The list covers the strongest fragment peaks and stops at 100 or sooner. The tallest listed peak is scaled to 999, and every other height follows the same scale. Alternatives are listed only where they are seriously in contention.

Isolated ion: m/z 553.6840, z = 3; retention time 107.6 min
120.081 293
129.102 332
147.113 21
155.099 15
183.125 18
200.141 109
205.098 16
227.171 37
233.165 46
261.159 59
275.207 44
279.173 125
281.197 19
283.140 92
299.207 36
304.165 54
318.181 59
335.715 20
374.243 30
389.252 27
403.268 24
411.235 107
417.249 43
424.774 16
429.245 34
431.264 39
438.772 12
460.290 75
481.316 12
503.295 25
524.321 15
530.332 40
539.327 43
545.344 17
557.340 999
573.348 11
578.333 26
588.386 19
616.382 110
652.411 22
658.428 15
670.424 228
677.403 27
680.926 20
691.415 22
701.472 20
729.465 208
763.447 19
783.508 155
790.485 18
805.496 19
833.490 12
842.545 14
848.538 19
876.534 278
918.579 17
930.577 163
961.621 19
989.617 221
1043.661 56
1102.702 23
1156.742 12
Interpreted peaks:
mz,ion
120.081,Imm-F
129.102,y1-H2O
147.113,y1
200.141,b2
205.098,int. GF
233.165,int. FL-CO
261.159,int. FL
275.207,y2
279.173,y5^2
281.197,b3-H2O
283.140,int. PGQ
299.207,b3
304.165,int. VGF
318.181,int. GFL
335.715,y6^2
374.243,int. FLL
403.268,y3
411.235,int. PGQK
417.249,int. VGFL
431.264,int. GFLL
438.772,b8^2
460.290,y4
503.295,b5
557.340,y5
588.386,a6
616.382,b6
652.411,y11^2
670.424,y6
680.926,y12^2
701.472,a7
729.465,b7
783.508,y7
848.538,a8
876.534,b8
930.577,y8
961.621,a9
989.617,b9
1043.661,y9
1102.702,b10
1156.742,y10
Sequence: AKVGFLLFLLPGQKK (prob. 99%)
Calculated mass: 1658.0283 Da; Bond coverage: 13 of 14; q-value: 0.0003; Order not shown by the fragments: A1-K2

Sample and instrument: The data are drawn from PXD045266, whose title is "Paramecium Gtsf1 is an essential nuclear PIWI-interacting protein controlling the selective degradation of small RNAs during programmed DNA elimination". The biological material was derived from Paramecium triaurelia. The sample: strain: 51; material: whole cells; time: about 1.5 h before onset of autogamy; extract: anti-FLAG immunoprecipitation. Digestion protease: trypsin. Tandem mass spectra were obtained on LTQ Orbitrap Elite.